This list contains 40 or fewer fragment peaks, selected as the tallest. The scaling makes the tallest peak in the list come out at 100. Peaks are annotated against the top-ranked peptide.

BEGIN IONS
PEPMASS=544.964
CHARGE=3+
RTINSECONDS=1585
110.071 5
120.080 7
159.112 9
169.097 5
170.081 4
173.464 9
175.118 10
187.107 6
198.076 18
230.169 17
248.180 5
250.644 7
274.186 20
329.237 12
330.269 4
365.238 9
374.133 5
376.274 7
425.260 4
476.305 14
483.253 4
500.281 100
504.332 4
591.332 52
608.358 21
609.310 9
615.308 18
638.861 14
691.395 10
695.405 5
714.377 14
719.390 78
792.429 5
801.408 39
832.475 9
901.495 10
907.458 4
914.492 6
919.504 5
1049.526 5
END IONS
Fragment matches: 500.281 = y4 | 719.390 = b4 | 591.332 = b3 | 801.408 = y7 | 274.186 = y2 | 615.308 = y5 | 230.169 = whole tag | 714.377 = y6 | 476.305 = b2 | 329.237 = b1 | 901.495 = b6-18 | 175.118 = y1 | 691.395 = a4 | 832.475 = b5 | 159.112 = int SV-28 | 120.080 = imm. F | 250.644 = y4(2+) | 187.107 = int SV | 914.492 = y8 | 919.504 = b6 | 169.097 = int SV-18 | 483.253 = y4-17
Proposed sequence: [TMT6plex]-VFDQLSVDPEVR
Estimated probability: 99%
Elemental formula: C70[13C]4H118N17[15N]O23
Monoisotopic mass: 1631.8722 Da
Species: Chaetomium thermophilum
Residues the ladder does not order: P9-E10

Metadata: Material from Thermochaetoides thermophila was analysed. Conditions of this sample: strain: CGMCC 3.17990; material: mycelium; medium: CCM medium; time: 3 days growth; temperature: 30, 50 and 55 °C mixed in one TMT set; fraction: 11. Cleaved with trypsin. Mass spectrometer: Q Exactive Plus. Fragmentation method: HCD.